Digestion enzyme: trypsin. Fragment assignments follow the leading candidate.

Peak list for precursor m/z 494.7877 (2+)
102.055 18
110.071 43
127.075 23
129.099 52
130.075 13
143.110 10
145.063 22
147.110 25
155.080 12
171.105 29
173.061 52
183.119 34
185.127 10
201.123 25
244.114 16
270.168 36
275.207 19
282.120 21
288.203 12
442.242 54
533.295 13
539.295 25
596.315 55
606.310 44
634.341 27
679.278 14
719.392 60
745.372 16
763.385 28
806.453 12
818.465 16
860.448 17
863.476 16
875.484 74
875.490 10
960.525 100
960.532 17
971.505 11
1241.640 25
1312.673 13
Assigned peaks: y8+ at 875.484 | y6+ at 719.392 | y5+ at 606.310 | y1+ at 147.110 | y2+ at 275.207 | E immonium at 102.055 | y7+ at 818.465
What it could be:
#1 IGVLSEDKK (0.99)
PTMs: none
Share of listed intensity explained: 23%
Backbone bonds with an ion: 6 of 8
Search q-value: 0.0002
Residues whose order the peaks leave open: S5-D7